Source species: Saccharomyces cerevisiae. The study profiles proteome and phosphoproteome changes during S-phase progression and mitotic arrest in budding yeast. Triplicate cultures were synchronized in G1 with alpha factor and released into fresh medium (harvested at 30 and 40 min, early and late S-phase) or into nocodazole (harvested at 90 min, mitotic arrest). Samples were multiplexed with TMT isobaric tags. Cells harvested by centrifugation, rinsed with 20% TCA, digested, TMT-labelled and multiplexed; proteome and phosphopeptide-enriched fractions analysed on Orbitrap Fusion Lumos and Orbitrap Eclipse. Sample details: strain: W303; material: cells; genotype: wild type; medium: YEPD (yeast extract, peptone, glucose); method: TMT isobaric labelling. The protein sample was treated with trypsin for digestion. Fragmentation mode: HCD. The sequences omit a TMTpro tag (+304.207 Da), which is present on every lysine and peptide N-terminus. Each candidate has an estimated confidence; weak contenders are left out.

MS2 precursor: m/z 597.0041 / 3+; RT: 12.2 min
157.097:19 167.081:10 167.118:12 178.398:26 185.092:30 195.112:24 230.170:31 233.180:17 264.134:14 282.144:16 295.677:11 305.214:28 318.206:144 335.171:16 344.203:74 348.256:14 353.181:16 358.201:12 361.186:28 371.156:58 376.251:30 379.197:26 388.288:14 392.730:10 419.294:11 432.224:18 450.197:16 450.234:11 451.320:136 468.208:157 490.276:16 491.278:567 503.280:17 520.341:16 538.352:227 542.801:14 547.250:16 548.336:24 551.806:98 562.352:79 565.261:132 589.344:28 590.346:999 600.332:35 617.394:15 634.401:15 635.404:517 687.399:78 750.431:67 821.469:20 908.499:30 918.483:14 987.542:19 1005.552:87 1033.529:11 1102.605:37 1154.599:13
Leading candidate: ADVPPPSADPSK
Probability: 99%
Calculated monoisotopic mass: 1787.9915 Da
Intensity explained: 90%
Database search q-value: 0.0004
Taxon: Saccharomyces cerevisiae
Observed mass: 1787.990 Da
Order not shown by the fragments: none
Peak labels: 451.320 [y(1)], 538.352 [y(2)], 635.404 [y(3)], 318.206 [y(3)^2], 750.431 [y(4)], 821.469 [y(5)], 908.499 [y(6)], 1005.552 [y(7)], 503.280 [y(7)^2], 1102.605 [y(8)], 551.806 [y(8)^2], 600.332 [y(9)^2], 376.251 [b(1)], 491.278 [b(2)], 590.346 [b(3)], 687.399 [b(4)], 1154.599 [b(9)], 520.341 [y(2)-H2O], 617.394 [y(3)-H2O], 987.542 [y(7)-H2O], 542.801 [y(8)-H2O^2], 348.256 [a(1)], 562.352 [a(3)], 157.097 [internal PS-CO], 167.081 [internal PS-H2O], 167.118 [internal PP-CO], 185.092 [internal PS], 195.112 [internal PP], 264.134 [internal PPS-H2O], 282.144 [internal PPS], 353.181 [internal PPSA], 371.156 [internal PSAD], 379.197 [internal PPPS], 450.234 [internal PPPSA], 468.208 [internal PPSAD], 565.261 [internal PPPSAD], 305.214 [cleaved tag]